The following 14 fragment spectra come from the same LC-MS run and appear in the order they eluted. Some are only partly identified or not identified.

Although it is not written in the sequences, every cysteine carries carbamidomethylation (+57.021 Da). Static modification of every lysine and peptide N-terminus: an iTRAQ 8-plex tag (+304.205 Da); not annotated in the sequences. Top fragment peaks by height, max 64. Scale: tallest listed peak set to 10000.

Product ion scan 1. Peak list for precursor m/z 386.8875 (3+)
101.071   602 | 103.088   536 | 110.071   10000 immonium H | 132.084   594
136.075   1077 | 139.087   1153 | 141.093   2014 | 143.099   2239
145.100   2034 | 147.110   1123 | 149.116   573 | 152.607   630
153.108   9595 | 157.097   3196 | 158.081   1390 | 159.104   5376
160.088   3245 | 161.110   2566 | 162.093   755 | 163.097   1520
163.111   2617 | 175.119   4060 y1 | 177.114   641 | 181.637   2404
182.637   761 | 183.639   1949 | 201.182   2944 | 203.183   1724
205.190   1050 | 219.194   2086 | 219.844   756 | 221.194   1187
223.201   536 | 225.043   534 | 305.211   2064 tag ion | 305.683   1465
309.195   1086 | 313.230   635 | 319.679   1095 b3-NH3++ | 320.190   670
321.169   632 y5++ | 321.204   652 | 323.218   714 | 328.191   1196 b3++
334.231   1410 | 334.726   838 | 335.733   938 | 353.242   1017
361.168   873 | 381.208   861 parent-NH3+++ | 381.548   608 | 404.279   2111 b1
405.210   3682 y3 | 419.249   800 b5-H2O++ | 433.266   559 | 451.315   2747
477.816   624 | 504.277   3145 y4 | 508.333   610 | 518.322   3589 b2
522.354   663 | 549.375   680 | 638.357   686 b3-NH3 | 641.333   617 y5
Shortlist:
* VNHVTER (95%)
Share of listed intensity explained: 31%
Bonds covered: 5 of 6
Species: Penaeus vannamei

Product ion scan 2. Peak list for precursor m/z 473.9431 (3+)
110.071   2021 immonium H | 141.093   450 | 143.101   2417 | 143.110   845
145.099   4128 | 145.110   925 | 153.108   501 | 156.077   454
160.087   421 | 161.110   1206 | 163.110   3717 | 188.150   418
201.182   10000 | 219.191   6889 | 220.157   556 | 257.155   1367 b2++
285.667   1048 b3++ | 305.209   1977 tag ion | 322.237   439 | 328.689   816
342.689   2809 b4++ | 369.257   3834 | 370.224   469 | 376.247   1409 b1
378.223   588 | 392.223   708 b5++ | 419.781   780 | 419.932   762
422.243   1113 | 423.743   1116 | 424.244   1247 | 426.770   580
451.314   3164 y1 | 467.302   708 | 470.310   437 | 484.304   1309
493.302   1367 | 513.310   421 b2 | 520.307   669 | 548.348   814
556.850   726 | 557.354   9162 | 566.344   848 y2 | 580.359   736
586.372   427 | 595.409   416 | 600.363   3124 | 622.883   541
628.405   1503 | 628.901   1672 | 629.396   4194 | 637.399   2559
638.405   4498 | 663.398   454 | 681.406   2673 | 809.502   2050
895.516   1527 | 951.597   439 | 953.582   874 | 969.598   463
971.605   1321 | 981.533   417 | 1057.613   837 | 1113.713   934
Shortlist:
* AHGNVADK (90%)
Share of listed intensity explained: 15%
Bonds covered: 7 of 7
Species: Penaeus vannamei

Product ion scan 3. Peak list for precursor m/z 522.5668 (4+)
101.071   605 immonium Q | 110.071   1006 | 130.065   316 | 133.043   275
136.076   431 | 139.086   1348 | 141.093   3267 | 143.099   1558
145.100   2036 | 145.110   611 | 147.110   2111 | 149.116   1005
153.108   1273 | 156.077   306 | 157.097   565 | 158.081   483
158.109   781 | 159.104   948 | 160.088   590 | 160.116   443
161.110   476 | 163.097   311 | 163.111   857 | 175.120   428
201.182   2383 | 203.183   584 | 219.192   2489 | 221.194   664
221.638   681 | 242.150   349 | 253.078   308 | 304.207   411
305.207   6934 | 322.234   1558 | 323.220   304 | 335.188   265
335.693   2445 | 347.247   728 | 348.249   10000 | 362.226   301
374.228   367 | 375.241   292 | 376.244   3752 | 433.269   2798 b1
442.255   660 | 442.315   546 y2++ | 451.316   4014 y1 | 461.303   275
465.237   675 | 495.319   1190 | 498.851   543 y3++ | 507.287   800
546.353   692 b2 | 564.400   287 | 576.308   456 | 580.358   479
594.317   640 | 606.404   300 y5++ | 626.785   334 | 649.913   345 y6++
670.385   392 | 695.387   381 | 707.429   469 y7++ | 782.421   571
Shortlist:
* QLQDSSQLKK (90%)
Share of listed intensity explained: 14%
Bonds covered: 8 of 9

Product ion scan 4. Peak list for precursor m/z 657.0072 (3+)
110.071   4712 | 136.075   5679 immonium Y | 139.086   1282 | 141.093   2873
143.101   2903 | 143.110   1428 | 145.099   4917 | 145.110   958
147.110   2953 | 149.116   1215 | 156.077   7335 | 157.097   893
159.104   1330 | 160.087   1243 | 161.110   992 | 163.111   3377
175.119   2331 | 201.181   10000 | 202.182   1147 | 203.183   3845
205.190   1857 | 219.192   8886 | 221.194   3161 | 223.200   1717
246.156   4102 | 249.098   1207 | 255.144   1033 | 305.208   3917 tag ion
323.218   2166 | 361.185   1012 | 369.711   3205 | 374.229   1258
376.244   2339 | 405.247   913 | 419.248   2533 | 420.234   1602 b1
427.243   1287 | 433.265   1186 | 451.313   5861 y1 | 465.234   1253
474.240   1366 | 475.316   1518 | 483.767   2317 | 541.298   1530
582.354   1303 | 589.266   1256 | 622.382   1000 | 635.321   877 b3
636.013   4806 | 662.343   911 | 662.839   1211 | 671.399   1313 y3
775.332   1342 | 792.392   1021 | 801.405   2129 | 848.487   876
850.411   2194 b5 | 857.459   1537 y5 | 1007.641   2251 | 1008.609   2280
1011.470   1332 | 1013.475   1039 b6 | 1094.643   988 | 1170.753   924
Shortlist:
* DTNSQYVGEGYK (90%)
Share of listed intensity explained: 16%
Bonds covered: 7 of 11
Species: Penaeus vannamei

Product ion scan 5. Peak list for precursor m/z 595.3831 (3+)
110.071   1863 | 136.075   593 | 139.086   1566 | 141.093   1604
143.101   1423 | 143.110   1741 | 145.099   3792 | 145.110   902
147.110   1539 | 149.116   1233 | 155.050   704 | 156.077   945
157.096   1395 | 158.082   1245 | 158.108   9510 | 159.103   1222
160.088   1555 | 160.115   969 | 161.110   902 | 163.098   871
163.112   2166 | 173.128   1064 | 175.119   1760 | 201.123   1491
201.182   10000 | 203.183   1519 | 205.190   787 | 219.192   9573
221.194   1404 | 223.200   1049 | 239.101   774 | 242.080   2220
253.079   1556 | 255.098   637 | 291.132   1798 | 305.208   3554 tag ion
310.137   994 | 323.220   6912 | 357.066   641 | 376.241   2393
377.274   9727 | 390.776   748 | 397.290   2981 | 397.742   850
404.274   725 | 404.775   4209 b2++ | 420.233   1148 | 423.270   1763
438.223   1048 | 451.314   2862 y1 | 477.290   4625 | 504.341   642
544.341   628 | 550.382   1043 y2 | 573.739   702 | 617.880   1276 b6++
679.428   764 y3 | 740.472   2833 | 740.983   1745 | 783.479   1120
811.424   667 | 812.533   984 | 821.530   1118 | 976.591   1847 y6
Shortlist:
* AKPSIEVK (90%)
Share of listed intensity explained: 12%
Bonds covered: 4 of 7
Species: Penaeus vannamei

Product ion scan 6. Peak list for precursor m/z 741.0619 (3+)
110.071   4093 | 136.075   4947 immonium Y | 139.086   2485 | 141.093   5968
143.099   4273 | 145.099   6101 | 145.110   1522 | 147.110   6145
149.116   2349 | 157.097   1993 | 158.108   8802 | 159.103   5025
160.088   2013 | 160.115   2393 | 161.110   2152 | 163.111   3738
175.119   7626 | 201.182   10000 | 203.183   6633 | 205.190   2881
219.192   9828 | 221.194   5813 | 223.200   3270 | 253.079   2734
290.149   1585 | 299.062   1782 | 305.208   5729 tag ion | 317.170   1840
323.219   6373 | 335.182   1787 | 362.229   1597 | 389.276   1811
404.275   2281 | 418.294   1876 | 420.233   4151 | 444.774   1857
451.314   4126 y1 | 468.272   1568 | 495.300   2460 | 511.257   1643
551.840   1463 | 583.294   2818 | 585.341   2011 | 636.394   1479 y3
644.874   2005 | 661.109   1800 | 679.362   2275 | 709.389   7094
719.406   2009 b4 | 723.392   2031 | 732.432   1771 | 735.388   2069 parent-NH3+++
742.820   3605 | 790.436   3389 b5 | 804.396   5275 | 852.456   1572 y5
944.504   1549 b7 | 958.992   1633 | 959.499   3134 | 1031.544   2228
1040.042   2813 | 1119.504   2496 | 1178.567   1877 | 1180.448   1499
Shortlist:
* QTGQAPGYVYTDANK (90%)
Share of listed intensity explained: 12%
Bonds covered: 6 of 14

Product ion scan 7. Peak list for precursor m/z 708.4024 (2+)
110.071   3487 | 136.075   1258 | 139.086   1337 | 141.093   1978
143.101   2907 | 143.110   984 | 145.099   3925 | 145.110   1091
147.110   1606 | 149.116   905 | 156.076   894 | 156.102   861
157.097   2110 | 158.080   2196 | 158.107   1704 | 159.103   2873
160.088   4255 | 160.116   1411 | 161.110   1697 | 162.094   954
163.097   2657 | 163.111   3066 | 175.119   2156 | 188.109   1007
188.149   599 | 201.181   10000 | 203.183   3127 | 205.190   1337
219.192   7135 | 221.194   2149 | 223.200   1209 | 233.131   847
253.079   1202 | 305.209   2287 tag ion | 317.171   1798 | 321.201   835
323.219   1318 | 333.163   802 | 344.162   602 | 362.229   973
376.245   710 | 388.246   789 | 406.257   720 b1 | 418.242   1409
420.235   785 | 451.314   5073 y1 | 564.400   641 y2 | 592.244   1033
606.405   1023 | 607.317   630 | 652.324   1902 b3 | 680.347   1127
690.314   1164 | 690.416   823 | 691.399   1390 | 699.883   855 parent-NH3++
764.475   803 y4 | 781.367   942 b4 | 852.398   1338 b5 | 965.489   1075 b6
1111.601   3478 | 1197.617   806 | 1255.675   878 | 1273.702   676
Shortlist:
* TMDEALK (90%)
Share of listed intensity explained: 14%
Bonds covered: 5 of 6
Species: Penaeus vannamei

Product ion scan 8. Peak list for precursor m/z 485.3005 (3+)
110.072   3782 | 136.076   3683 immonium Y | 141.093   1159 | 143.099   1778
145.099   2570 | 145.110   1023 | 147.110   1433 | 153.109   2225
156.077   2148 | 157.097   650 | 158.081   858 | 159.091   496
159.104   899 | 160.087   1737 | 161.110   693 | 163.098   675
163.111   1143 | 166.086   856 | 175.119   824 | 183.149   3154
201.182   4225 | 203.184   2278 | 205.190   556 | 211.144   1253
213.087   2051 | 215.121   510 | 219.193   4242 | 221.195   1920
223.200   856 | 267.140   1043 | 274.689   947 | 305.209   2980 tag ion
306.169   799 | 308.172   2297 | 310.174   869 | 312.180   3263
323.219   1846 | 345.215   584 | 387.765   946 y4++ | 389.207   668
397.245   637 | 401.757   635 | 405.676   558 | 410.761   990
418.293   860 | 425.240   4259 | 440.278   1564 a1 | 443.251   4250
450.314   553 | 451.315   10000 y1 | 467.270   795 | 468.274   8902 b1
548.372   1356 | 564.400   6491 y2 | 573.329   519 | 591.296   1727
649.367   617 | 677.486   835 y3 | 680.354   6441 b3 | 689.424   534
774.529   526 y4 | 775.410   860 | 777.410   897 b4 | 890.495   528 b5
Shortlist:
* YPDPIIK (99%)
Share of listed intensity explained: 36%
Bonds covered: 5 of 6
Species: Penaeus vannamei

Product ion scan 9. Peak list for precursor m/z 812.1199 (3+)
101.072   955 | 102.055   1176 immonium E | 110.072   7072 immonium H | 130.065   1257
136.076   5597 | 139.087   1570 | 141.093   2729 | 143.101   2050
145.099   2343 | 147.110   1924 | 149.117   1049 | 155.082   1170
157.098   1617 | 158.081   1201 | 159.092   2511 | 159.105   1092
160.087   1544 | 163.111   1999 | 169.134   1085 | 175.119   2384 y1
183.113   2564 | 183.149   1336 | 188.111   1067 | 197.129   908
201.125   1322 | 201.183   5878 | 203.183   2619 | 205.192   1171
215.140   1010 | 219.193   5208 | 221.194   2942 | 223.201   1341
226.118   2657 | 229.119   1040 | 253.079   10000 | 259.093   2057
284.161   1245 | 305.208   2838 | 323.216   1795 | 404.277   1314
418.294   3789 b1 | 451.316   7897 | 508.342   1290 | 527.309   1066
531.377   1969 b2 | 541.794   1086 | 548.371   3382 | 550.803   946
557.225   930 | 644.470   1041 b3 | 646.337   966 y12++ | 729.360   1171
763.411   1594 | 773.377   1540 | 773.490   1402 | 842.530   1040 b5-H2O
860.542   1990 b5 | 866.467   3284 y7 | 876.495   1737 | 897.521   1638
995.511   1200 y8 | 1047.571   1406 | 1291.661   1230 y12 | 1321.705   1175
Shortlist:
* LILESPVSPGAAEPLHMVNR (90%)
Share of listed intensity explained: 20%
Bonds covered: 8 of 19
Species: Penaeus vannamei

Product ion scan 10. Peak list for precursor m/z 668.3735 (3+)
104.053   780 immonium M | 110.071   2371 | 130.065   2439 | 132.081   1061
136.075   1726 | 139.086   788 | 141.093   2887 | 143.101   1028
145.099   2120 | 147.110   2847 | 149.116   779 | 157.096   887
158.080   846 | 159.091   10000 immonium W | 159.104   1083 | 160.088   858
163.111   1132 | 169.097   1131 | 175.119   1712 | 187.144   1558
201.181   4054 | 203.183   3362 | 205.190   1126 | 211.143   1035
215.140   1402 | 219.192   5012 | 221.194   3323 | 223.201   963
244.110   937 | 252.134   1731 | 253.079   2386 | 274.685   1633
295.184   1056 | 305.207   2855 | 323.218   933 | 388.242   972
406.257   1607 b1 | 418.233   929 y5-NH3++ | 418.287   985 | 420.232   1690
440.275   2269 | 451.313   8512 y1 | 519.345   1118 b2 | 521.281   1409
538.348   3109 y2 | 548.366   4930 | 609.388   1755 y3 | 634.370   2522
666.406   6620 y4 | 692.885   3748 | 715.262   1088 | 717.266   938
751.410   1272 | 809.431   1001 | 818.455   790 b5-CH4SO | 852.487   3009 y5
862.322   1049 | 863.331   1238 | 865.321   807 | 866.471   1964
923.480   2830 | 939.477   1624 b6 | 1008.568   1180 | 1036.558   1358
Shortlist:
* TITM(+15.99)DGLVWGASK (99%)
Share of listed intensity explained: 30%
Bonds covered: 8 of 12
Species: Penaeus vannamei

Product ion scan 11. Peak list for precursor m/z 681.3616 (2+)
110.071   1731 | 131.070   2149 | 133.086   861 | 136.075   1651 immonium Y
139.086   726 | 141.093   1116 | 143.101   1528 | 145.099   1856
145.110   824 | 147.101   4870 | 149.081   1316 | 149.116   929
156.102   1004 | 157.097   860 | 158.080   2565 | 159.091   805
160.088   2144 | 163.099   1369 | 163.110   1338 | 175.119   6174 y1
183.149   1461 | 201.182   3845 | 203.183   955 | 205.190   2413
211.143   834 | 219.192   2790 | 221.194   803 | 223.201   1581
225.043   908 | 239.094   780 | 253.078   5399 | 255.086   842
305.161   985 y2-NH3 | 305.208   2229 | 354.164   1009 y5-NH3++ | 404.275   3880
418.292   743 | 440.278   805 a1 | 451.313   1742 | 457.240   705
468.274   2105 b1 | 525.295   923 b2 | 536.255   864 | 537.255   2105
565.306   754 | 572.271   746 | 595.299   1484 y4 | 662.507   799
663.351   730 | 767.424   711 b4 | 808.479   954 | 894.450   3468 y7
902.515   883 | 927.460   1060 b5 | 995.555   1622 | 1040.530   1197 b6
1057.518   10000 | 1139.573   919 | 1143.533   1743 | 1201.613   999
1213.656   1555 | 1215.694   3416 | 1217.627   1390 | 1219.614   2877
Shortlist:
* YGLECLFR (99%)
Share of listed intensity explained: 19%
Bonds covered: 6 of 7
Species: Penaeus vannamei

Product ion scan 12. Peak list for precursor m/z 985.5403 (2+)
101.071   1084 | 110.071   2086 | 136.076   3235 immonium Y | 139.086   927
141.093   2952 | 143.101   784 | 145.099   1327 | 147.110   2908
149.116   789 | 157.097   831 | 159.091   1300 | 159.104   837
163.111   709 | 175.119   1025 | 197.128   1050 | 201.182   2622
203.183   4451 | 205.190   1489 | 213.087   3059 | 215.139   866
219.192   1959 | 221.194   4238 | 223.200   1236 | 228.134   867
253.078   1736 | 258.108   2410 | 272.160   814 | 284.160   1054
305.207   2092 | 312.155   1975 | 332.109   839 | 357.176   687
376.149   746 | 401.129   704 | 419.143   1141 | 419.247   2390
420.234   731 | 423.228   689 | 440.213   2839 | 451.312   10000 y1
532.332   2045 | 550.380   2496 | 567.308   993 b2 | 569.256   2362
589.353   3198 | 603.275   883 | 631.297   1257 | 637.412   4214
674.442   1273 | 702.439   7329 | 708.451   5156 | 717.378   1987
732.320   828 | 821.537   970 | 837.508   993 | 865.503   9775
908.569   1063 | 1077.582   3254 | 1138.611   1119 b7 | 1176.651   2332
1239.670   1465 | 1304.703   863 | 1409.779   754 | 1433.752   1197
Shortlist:
* FDTEVELAYFK (90%)
Share of listed intensity explained: 12%
Bonds covered: 3 of 10
Species: Penaeus vannamei

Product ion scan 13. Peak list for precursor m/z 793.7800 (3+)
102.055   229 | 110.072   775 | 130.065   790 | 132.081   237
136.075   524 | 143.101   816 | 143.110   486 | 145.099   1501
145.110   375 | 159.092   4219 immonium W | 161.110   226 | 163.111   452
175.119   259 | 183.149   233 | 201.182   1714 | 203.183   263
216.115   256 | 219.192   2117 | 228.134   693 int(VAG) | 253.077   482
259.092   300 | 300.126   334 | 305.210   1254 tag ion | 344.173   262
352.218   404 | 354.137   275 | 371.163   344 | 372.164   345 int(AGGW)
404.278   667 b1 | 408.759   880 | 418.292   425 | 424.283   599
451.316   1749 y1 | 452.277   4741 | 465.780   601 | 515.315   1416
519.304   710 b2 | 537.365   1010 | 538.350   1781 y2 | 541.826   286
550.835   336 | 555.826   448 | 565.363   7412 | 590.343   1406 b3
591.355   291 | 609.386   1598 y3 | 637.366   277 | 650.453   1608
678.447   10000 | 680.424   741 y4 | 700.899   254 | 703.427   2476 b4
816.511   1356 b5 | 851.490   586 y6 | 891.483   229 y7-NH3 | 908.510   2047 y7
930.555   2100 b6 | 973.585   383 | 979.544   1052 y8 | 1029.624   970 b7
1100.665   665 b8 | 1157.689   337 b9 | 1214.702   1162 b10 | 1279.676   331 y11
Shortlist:
* VDAIINVAGGWAGGNAASK (99%)
Share of listed intensity explained: 39%
Bonds covered: 17 of 18
Species: Penaeus vannamei

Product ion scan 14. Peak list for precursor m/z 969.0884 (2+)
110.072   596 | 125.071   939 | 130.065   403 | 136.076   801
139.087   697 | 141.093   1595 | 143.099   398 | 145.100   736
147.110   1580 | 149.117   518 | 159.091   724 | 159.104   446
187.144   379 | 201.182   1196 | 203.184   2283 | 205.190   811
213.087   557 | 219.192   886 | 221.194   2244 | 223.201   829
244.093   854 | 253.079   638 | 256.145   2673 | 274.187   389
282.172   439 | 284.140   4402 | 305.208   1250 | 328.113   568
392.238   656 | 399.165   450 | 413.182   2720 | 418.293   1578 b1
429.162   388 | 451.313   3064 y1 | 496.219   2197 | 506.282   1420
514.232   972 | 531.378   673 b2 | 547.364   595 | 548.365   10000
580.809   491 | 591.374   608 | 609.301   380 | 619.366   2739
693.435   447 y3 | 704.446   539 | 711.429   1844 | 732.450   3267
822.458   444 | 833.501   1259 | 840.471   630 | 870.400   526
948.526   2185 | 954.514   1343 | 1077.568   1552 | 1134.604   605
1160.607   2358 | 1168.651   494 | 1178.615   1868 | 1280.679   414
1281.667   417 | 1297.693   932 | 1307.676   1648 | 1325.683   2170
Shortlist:
* LLLDSADLVLEK (50%)
* LLLDSADIVLEK (35%)
* LLITELQEELK (5%)

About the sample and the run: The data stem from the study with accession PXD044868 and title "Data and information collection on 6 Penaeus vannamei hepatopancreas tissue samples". Organism(s): Penaeus vannamei. The sample: material: hepatopancreas; treatment: white spot syndrome virus infection; time: 12 h post infection. Digestion: trypsin. Acquired on Q Exactive HF.